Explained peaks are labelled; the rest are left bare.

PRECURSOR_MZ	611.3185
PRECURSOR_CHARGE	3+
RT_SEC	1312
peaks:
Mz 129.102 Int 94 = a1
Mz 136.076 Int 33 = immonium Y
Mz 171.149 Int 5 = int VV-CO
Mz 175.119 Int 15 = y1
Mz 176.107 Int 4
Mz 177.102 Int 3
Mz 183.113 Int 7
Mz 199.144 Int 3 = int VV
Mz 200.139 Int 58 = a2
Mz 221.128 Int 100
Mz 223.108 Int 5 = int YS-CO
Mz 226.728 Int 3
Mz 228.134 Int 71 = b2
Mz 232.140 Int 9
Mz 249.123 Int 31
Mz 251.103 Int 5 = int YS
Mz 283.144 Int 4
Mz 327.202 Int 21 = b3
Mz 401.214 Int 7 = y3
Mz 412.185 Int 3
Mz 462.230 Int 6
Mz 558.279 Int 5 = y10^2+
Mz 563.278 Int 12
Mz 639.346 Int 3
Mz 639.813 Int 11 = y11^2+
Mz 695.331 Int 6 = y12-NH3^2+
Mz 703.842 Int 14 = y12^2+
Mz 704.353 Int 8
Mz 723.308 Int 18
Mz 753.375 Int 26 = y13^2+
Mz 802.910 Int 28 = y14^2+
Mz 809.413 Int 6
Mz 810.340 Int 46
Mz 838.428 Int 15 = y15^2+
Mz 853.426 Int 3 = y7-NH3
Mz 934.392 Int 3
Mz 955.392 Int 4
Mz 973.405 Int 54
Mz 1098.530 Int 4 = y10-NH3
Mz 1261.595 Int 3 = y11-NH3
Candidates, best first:
1. [+57.0215]-VAVVQYSGTGQQRPER - 0.85
2. other - 0.15
Mods: carbamidomethylation on the N-terminus
Elemental formula: C77H126N26O26
Precursor error: +0.0 ppm
Intensity explained: 57%
Cleavages seen: 8 of 15
Organism: Homo sapiens
Measured neutral mass: 1830.934 Da
Order not fixed by the main ion series: S7-R13, P14-E15

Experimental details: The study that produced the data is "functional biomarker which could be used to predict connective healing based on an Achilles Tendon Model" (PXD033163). Origin (species): Homo sapiens. Sample conditions: material: Achilles tendon biopsy; clinical group: acute Achilles tendon rupture; method: C18 nanoLC, Q Exactive HF, data-dependent HCD. Digestion was done with trypsin. Fragmentation was done with HCD.